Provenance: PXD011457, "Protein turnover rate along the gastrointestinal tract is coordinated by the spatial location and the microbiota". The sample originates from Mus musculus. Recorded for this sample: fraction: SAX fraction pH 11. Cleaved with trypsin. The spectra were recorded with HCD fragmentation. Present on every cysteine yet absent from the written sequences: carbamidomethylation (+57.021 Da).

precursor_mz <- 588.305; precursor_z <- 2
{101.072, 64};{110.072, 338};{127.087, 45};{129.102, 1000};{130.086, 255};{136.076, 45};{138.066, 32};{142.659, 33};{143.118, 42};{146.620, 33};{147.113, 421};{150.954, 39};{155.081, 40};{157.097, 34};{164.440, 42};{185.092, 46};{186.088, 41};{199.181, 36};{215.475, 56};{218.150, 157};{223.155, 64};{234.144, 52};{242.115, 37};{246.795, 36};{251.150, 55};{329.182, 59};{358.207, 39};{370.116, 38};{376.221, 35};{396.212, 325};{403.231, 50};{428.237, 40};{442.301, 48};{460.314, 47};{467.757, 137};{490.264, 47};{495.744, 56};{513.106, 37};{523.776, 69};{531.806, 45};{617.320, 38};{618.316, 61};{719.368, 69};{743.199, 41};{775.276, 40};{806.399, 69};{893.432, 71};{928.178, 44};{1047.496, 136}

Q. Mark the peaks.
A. 147.113 -> y_1, 218.150 -> y_2, 403.231 -> y_4, 490.264 -> y_5, 618.316 -> y_7, 719.368 -> y_8, 806.399 -> y_9, 893.432 -> y_10, 495.744 -> y_11++, 1047.496 -> y_12, 129.102 -> y_1-H2O, 130.086 -> y_1-NH3, 329.182 -> y_3-NH3, 242.115 -> int(GPS), 101.072 -> imm Q

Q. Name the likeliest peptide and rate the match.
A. KGPSSTGASGQAK (prob. 0.99)

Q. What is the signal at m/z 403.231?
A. The m/z 403.231 peak is y_4, meaning the last 4 residues (GQAK), charge 1+.

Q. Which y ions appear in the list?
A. y1, y2, y4, y5, y7, y8, y9, y10, y11 and y12.